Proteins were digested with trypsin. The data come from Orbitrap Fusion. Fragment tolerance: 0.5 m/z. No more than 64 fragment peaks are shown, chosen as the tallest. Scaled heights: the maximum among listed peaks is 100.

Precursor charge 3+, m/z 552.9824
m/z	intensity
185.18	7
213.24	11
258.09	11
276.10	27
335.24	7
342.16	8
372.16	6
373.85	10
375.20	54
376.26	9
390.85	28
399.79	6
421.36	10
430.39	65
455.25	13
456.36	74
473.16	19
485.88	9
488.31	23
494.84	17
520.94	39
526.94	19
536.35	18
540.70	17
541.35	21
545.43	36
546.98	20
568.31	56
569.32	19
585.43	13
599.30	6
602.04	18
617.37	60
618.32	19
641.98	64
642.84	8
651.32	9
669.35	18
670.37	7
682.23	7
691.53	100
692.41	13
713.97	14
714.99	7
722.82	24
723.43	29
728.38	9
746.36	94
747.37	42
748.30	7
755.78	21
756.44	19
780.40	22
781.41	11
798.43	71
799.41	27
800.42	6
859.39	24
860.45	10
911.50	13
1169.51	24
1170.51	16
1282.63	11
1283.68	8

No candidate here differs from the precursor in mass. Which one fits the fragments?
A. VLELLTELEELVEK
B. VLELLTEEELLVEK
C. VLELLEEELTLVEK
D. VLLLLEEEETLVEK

Answer: A

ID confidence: confident
Identified fragments: 185.18 (a2), 213.24 (b2), 258.09 (y2-H2O), 276.10 (y2), 335.24 (b6²⁺), 342.16 (b3), 373.85 (y6²⁺), 375.20 (y3), 376.26 (y3+i), 390.85 (b7-H2O²⁺), 399.79 (b7²⁺), 421.36 (y7-H2O²⁺), 430.39 (y7²⁺), 455.25 (b4), 456.36 (b8²⁺), 485.88 (y8-H2O²⁺), 488.31 (y4), 494.84 (y8²⁺), 520.94 (b9²⁺), 536.35 (y9-H2O²⁺), 545.43 (y9²⁺), 546.98 (precursor-H2O³⁺), 568.31 (b5), 569.32 (b5+i), 585.43 (b10²⁺), 599.30 (y5-H2O), 602.04 (y10²⁺), 617.37 (y5), 618.32 (y5+i), 641.98 (b11²⁺), 651.32 (b6-H2O), 669.35 (b6), 670.37 (b6+i), 682.23 (b12-H2O²⁺), 691.53 (b12²⁺), 713.97 (y12-H2O²⁺), 722.82 (y12²⁺), 728.38 (y6-H2O), 746.36 (y6), 747.37 (y6+i), 755.78 (b13²⁺), 780.40 (b7-H2O), 781.41 (b7-H2O+i), 798.43 (b7), 799.41 (b7+i), 859.39 (y7), 860.45 (y7+i), 911.50 (b8), 1169.51 (b10), 1170.51 (b10+i), 1282.63 (b11), 1283.68 (b11+i)